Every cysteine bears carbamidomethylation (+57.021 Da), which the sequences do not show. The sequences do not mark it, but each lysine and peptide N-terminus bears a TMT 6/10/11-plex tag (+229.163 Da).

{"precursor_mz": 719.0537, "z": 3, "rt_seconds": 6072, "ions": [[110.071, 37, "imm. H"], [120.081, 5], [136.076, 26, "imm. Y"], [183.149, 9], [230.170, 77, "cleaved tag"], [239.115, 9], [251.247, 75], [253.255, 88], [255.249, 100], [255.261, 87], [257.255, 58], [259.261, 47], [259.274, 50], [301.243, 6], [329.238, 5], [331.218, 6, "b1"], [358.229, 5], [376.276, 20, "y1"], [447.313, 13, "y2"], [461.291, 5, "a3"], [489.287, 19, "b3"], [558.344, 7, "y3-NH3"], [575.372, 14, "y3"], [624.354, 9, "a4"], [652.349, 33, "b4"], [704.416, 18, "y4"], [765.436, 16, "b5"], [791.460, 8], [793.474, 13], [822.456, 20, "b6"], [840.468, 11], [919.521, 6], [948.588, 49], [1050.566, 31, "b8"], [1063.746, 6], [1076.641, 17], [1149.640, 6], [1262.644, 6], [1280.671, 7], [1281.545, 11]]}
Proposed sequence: TGTYIGLDYTHEQAK (99%)
PTMs: only the fixed ones | Molecular formula: C91[13C]8H153N21[15N]2O30 | Monoisotopic mass: 2154.1363 Da | Mass error: +1.4 ppm | Explained intensity: 34% | Bonds covered: 10 of 14 | Source protein: protein-tyrosine-phosphatase (MGAL_10B063525, A0A8B6HSU3) | Location: 691-705 | Measured neutral mass: 2154.139 Da | Residues whose order the peaks leave open: G2-T3, L7-D8, Y9-H11

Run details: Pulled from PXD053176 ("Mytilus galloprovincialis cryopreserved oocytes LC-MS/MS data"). Taxon: Mytilus galloprovincialis. Conditions of this sample: material: oocytes; multiplexed conditions: seawater control, DMSO 1.5 M, ethylene glycol 1.5 M, each cryoprotectant with flash freezing or monitored slow freezing; fraction: 4. The protease used was trypsin. The mass spectrometer was LTQ Orbitrap Elite.